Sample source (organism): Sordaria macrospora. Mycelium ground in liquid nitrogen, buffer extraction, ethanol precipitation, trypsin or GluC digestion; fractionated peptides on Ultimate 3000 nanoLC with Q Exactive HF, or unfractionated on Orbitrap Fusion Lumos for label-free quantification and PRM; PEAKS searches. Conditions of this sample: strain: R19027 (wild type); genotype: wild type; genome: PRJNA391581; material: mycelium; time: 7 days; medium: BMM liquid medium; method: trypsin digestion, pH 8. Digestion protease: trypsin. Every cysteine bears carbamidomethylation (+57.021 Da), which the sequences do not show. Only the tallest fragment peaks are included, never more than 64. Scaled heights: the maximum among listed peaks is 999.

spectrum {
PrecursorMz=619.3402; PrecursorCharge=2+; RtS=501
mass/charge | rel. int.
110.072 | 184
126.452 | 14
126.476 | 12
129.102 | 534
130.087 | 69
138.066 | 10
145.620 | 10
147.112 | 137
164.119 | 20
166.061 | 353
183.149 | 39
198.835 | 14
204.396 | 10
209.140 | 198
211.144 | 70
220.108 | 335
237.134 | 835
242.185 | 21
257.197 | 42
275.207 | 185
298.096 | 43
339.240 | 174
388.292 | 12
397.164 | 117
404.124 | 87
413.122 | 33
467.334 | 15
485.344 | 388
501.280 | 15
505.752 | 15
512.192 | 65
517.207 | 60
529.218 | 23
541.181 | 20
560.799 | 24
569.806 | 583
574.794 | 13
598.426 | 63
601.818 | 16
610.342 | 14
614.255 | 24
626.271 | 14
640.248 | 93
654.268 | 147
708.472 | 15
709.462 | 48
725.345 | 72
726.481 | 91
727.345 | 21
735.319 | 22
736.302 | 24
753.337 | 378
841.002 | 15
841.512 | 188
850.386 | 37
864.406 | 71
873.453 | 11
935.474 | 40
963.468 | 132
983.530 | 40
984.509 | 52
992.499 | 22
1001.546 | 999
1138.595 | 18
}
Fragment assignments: imm H at 110.072; y1-H2O at 129.102; y1-NH3 at 130.087; y1 at 147.112; internal LP-CO at 183.149; a2 at 209.140; internal LP at 211.144; b2 at 237.134; internal LK at 242.185; y2-H2O at 257.197; y2 at 275.207; internal HC at 298.096; internal PLK at 339.240; y3 at 388.292; b3 at 397.164; internal CDQ at 404.124; internal HCD at 413.122; y4-H2O at 467.334; y4 at 485.344; y8++ at 501.280; b4 at 512.192; internal CDQL at 517.207; internal HCDQ at 541.181; y9-H2O++ at 560.799; y9++ at 569.806; y5 at 598.426; b5 at 640.248; y6-NH3 at 709.462; y6 at 726.481; b6-H2O at 735.319; b6-NH3 at 736.302; b6 at 753.337; y7 at 841.512; b7 at 850.386; a8 at 935.474; b8 at 963.468; y8-H2O at 983.530; y8-NH3 at 984.509; y8 at 1001.546; y9 at 1138.595
Peptide call: VHCDQLPLKK (99%)
PTMs: only the fixed ones
Calculated monoisotopic mass: 1236.6649 Da
Precursor error: +0.8 ppm
Explained intensity: 83%
Bond coverage: 9 of 9
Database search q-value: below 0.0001
Source protein: RNB domain-containing protein (SMACR_07544, A0A8S8ZWR5)
Measured neutral mass: 1236.666 Da